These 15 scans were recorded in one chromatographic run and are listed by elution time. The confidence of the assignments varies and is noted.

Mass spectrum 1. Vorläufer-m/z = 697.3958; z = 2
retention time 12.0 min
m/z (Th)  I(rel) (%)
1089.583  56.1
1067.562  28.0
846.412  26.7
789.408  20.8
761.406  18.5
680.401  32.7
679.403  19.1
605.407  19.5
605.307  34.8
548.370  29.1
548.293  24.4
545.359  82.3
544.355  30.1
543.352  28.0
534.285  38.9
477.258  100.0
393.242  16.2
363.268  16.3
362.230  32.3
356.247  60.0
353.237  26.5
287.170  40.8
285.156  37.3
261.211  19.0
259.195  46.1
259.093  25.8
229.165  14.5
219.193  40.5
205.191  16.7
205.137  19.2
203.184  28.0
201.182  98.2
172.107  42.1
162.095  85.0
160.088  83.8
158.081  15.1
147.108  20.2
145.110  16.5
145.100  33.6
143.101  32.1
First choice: (itraq8)-GDAGP(ox)AGPK(itraq8)
Reliability: 65%
Observed mass: 1392.777 Da
Ion assignments: 362.230 [b(1)], 477.258 [b(2)], 548.293 [b(3)], 548.370 [y(2)], 605.307 [b(4)], 761.406 [a(6)], 789.408 [b(6)], 846.412 [b(7)]

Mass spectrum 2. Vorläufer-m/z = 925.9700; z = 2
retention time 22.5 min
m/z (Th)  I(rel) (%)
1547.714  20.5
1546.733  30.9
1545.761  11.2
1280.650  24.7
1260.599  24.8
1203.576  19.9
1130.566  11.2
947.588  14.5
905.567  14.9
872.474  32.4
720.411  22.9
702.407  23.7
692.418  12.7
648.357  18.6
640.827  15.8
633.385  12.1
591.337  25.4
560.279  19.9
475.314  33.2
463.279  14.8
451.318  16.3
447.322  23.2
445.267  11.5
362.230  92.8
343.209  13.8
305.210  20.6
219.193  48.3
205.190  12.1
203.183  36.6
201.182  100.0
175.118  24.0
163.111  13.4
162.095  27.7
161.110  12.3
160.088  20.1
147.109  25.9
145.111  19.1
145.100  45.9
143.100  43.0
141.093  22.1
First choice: (itraq8)-GTQGPP(ox)GATGFP(ox)GSAGR
Reliability: 35%
Observed mass: 1849.925 Da
Ion assignments: 175.118 [y(1)], 305.210 [tag ion], 362.230 [b(1)], 445.267 [b(2)-H2O], 463.279 [b(2)], 560.279 [y(6)], 591.337 [b(3)], 648.357 [b(4)], 1203.576 [y(13)], 1260.599 [y(14)]

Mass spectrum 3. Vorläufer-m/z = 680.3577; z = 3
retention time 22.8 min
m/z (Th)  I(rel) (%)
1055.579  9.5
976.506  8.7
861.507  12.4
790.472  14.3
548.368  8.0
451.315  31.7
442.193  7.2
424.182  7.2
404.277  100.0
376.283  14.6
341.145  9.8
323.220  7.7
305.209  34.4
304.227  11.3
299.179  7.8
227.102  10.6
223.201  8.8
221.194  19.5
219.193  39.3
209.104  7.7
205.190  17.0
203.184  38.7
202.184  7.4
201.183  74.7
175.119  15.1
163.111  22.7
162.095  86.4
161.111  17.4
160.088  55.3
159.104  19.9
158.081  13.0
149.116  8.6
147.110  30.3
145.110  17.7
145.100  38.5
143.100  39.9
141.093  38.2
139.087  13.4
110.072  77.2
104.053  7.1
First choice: not identified
Observed mass: 2038.051 Da

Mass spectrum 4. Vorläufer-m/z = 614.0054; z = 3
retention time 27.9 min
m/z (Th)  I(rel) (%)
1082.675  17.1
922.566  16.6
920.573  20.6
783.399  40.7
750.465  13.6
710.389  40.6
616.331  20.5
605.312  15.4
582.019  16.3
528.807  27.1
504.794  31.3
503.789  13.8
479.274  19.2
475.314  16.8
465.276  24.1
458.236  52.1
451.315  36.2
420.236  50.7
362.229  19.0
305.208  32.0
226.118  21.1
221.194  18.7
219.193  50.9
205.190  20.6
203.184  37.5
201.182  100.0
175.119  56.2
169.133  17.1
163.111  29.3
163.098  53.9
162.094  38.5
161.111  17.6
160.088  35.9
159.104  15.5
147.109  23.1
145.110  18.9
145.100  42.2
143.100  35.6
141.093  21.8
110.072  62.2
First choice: (itraq8)-DGRPQVVPVEGPER via the M+1 peak
Reliability: 75%
Observed mass: 1838.994 Da (M+1 peak)
Ion assignments: 175.119 [y(1)], 420.236 [b(1)], 458.236 [y(4)], 479.274 [b(6) 2+], 528.807 [b(7) 2+], 616.331 [b(3)-NH3], 710.389 [y(13) 2+], 783.399 [y(7)]

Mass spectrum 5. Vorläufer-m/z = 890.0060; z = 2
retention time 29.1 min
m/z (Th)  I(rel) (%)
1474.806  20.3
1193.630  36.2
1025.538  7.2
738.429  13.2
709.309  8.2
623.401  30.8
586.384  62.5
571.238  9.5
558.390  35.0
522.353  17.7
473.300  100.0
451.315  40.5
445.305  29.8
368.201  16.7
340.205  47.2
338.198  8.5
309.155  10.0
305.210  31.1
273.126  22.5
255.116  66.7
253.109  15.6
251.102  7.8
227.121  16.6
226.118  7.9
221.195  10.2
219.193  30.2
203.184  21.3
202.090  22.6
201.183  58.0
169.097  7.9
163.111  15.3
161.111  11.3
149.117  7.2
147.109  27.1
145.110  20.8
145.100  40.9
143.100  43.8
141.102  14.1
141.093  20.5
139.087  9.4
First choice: (itraq8)-PALPAGTEDTAK(itraq8)
Reliability: 99%
Bonds covered: 7 of 11
Observed mass: 1777.997 Da
Ion assignments: 226.118 [internal PAG], 305.210 [tag ion], 445.305 [a(2)], 451.315 [y(1)], 473.300 [b(2)], 522.353 [y(2)], 558.390 [a(3)], 586.384 [b(3)], 623.401 [y(3)], 738.429 [y(4)], 1025.538 [y(7)], 1193.630 [y(9)]

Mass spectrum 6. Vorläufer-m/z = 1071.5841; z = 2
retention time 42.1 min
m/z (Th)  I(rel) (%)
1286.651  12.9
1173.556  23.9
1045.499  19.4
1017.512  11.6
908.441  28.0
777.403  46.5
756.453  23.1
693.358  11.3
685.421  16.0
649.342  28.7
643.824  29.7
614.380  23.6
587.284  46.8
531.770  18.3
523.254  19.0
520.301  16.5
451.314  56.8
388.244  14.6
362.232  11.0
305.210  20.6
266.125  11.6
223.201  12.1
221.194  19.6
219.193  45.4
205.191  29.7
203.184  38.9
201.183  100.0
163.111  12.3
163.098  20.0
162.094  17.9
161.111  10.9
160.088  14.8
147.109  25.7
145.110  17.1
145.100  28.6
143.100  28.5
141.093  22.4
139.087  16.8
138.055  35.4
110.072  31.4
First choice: (itraq8)-TNEQMHQLVAAYK(itraq8) via the M+1 peak
Reliability: 99%
Bonds covered: 11 of 12
Protein match: Annexin A6 (ANXA6, P08133)
Position in protein: 123-135
Organism: Homo sapiens
Observed mass: 2141.154 Da (M+1 peak)
Ion assignments: 110.072 [H immonium], 266.125 [internal HQ], 305.210 [tag ion], 451.314 [y(1)], 520.301 [b(2)], 523.254 [b(6) 2+], 587.284 [b(7) 2+], 614.380 [y(2)], 643.824 [b(8) 2+], 649.342 [b(3)], 685.421 [y(3)], 693.358 [b(9) 2+], 756.453 [y(4)], 777.403 [b(4)], 908.441 [b(5)], 1017.512 [a(6)], 1045.499 [b(6)], 1173.556 [b(7)], 1286.651 [b(8)]

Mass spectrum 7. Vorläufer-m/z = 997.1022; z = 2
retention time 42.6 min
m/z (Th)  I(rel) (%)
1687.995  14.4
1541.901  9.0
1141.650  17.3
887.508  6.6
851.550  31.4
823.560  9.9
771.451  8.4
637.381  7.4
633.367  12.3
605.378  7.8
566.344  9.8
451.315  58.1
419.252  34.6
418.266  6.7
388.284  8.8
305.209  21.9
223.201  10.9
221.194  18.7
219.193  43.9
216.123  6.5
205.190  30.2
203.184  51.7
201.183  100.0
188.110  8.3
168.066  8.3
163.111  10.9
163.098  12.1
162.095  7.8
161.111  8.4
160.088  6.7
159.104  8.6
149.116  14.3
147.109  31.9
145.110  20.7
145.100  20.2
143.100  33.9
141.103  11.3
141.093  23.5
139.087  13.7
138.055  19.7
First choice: (itraq8)-NK(itraq8)PLFFADK(itraq8) via the M+1 peak
Reliability: 99%
Bonds covered: 5 of 8
Protein match: Annexin A6 (ANXA6, P08133)
Position in protein: 599-607
Organism: Homo sapiens
Observed mass: 1992.190 Da (M+1 peak)
Ion assignments: 305.209 [tag ion], 419.252 [b(1)], 451.315 [y(1)], 566.344 [y(2)], 637.381 [y(3)], 771.451 [b(8) 2+], 823.560 [a(2)], 851.550 [b(2)], 1141.650 [y(7)], 1541.901 [b(8)]

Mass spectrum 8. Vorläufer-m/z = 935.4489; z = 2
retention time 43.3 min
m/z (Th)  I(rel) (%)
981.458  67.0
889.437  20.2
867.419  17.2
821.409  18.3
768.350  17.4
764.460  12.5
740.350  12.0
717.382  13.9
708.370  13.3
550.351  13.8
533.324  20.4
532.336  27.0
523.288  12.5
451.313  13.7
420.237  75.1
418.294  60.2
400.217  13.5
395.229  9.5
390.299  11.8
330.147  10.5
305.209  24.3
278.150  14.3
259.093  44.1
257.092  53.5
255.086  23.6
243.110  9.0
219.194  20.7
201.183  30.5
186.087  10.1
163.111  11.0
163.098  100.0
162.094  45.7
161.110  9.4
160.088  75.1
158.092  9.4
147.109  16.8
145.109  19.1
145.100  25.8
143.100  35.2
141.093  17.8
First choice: (itraq8)-DTSC(cam)VNPPTVQNAY
Reliability: 70%
Observed mass: 1868.883 Da
Ion assignments: 305.209 [tag ion], 420.237 [b(1)], 740.350 [a(4)], 768.350 [b(4)], 867.419 [b(5)], 889.437 [y(8)], 981.458 [b(6)]

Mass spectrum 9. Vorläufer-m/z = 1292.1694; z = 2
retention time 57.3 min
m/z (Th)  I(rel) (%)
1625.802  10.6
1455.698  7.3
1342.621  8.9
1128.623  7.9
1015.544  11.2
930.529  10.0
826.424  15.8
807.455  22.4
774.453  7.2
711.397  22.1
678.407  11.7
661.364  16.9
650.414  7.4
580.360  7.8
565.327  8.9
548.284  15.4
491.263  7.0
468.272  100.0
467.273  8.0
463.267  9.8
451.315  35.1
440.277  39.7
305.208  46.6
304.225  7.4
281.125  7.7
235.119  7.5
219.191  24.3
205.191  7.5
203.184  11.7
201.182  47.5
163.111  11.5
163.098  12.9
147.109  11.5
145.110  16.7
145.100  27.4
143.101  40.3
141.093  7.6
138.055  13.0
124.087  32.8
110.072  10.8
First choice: (itraq8)-YPIE(me)HGIITNWDDMEK(itraq8)
Reliability: 35%
Observed mass: 2582.324 Da
Ion assignments: 110.072 [H immonium], 305.208 [tag ion], 440.277 [a(1)], 451.315 [y(1)], 468.272 [b(1)], 565.327 [b(2)], 580.360 [y(2)], 650.414 [a(3)], 661.364 [internal PIE(me)HGI], 678.407 [b(3)], 711.397 [y(3)], 826.424 [y(4)], 1015.544 [b(6)], 1128.623 [b(7)], 1342.621 [y(8)], 1455.698 [y(9)], 1625.802 [y(11)]

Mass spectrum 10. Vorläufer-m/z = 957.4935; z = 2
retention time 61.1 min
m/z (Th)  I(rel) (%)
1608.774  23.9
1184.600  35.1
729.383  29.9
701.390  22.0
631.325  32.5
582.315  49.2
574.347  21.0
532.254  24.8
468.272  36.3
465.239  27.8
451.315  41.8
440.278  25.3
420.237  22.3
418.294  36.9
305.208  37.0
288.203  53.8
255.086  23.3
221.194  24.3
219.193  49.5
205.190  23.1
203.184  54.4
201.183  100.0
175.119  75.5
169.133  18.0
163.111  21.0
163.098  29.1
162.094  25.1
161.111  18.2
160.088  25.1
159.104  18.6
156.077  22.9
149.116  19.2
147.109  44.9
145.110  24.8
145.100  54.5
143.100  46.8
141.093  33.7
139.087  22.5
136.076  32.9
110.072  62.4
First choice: (itraq8)-YNFPVEVEVPMER via the M+1 peak
Reliability: 99%
Bonds covered: 6 of 12
Protein match: DNA-dependent protein kinase catalytic subunit (PRKDC, P78527)
Position in protein: 1988-2000
Organism: Homo sapiens
Observed mass: 1912.972 Da (M+1 peak)
Ion assignments: 136.076 [Y immonium], 175.119 [y(1)], 440.278 [a(1)], 468.272 [b(1)], 532.254 [y(4)], 582.315 [b(2)], 631.325 [y(5)], 701.390 [a(3)], 729.383 [b(3)], 1184.600 [y(10)]

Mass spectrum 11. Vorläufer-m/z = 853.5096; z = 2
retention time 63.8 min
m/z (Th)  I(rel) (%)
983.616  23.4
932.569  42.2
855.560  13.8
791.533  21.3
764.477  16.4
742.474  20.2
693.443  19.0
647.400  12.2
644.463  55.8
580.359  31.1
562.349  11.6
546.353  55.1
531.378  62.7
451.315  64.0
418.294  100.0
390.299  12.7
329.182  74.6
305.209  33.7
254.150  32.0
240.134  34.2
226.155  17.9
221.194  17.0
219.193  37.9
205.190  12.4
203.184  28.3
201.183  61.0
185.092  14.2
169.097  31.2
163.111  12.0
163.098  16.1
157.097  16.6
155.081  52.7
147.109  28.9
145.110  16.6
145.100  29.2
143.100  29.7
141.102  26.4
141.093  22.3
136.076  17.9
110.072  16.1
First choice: (itraq8)-LQPVLQPLPSPGVG
Reliability: 80%
Observed mass: 1705.005 Da
Ion assignments: 157.097 [y(2)-H2O], 254.150 [internal PGV], 305.209 [tag ion], 329.182 [y(4)], 390.299 [a(1)], 418.294 [b(1)], 546.353 [b(2)], 742.474 [b(4)], 855.560 [b(5)], 983.616 [b(6)]

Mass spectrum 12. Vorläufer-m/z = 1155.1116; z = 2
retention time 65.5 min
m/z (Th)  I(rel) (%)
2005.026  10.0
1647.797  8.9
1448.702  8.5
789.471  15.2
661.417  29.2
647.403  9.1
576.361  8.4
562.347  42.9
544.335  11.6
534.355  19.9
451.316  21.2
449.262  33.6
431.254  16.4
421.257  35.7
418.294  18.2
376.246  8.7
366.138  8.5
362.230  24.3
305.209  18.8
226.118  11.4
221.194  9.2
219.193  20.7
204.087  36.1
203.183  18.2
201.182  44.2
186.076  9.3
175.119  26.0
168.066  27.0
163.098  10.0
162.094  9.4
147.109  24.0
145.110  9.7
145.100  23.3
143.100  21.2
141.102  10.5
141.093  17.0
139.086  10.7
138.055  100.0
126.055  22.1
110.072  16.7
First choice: (itraq8)-GSLVQASEANLQAAQDFVR via the M+1 peak
Reliability: 90%
Bonds covered: 8 of 18
Protein match: Inter-alpha-trypsin inhibitor heavy chain H1 (ITIH1, P19827)
Position in protein: 342-360
Organism: Homo sapiens
Observed mass: 2308.209 Da (M+1 peak)
Ion assignments: 175.119 [y(1)], 305.209 [tag ion], 362.230 [b(1)], 421.257 [y(3)], 431.254 [b(2)-H2O], 449.262 [b(2)], 534.355 [a(3)], 544.335 [b(3)-H2O], 562.347 [b(3)], 661.417 [b(4)], 789.471 [b(5)], 1448.702 [y(13)], 1647.797 [y(15)]

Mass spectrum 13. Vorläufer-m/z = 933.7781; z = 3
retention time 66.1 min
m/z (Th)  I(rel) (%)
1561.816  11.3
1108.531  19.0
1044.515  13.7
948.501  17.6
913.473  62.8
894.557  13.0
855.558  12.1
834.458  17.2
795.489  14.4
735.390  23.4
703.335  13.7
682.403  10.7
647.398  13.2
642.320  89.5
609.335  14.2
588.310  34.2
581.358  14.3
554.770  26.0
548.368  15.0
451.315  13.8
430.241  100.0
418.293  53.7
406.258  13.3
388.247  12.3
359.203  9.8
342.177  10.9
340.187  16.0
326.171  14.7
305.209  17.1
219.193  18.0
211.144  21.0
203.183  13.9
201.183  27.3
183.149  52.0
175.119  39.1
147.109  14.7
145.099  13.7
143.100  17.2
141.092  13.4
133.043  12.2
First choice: (itraq8)-TNTNVNC(cam)PIEC(cam)FMPLDVQADR via the M+1 peak
Reliability: 99%
Bonds covered: 10 of 20
Protein match: Fibronectin (FN1, P02751)
Position in protein: 2452-2472
Organism: Homo sapiens
Observed mass: 2798.312 Da (M+1 peak)
Ion assignments: 133.043 [C(cam) immonium], 175.119 [y(1)], 305.209 [tag ion], 326.171 [internal PLD], 340.187 [internal PIE], 406.258 [b(1)], 588.310 [y(5)], 703.335 [y(6)], 735.390 [b(4)], 834.458 [b(5)], 913.473 [y(8)], 948.501 [b(6)], 1044.515 [y(9)], 1108.531 [b(7)]

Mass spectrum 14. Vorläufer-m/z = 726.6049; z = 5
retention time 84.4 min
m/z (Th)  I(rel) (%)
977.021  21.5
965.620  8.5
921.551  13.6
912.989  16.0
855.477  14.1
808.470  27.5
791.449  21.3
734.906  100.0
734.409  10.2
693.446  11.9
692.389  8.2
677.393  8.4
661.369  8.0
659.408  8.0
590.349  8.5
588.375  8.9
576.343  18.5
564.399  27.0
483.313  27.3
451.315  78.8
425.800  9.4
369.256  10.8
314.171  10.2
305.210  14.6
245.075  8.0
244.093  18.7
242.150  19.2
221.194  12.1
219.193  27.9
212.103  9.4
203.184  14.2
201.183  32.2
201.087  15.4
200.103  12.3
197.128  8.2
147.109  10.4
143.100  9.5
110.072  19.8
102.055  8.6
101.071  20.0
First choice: (itraq8)-K(itraq8)LDGETTDLQDQIAELQAQIDELK(itraq8) via the M+2 peak
Reliability: 95%
Bonds covered: 15 of 23
Protein match: Myosin-10 (MYH10, P35580)
Position in protein: 1059-1082
Organism: Homo sapiens
Observed mass: 3627.988 Da (M+2 peak)
Ion assignments: 101.071 [Q immonium], 102.055 [E immonium], 200.103 [internal QA], 201.087 [internal AE], 242.150 [internal LQ], 244.093 [internal QD], 245.075 [internal DE], 305.210 [tag ion], 314.171 [internal IAE], 369.256 [b(1) 2+], 425.800 [b(2) 2+], 451.315 [y(1)], 483.313 [b(3) 2+], 564.399 [y(2)], 576.343 [b(5) 2+], 677.393 [b(7) 2+], 693.446 [y(3)], 734.906 [b(8) 2+], 791.449 [b(9) 2+], 808.470 [y(4)], 855.477 [b(10) 2+], 912.989 [b(11) 2+], 921.551 [y(5)], 965.620 [b(3)], 977.021 [b(12) 2+]

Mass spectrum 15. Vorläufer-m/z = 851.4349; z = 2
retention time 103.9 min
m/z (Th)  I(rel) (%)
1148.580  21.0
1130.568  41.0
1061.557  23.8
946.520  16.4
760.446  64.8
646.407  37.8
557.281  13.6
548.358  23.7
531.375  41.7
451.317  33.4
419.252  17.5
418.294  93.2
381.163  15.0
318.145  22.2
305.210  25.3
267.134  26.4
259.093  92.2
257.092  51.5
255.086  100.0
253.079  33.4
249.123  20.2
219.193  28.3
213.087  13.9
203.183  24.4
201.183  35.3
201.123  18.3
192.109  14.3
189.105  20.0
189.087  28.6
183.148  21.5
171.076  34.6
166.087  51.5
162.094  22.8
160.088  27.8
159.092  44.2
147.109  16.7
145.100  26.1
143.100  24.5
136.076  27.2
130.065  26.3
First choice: (itraq8)-LLDNWDSVTSTF
Reliability: 99%
Bonds covered: 9 of 11
Protein match: Apolipoprotein A-I (APOA1, P02647)
Position in protein: 70-81
Organism: Homo sapiens
Observed mass: 1700.855 Da
Specificity: one end was not made by the enzyme
Ion assignments: 159.092 [W immonium], 166.087 [y(1)], 249.123 [y(2)-H2O], 267.134 [y(2)], 305.210 [tag ion], 418.294 [b(1)], 531.375 [b(2)], 646.407 [b(3)], 760.446 [b(4)], 946.520 [b(5)], 1061.557 [b(6)], 1130.568 [b(7)-H2O], 1148.580 [b(7)]

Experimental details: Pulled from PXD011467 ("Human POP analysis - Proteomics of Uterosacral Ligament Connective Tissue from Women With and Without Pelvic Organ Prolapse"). The sample comes from Homo sapiens. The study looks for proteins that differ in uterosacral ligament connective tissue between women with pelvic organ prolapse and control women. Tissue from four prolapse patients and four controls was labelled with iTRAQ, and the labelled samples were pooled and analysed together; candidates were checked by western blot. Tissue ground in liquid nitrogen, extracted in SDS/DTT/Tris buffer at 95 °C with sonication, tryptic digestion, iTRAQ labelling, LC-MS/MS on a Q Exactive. Recorded for this sample: material: uterosacral ligament connective tissue. The digesting enzyme was trypsin. Instrument | Q Exactive.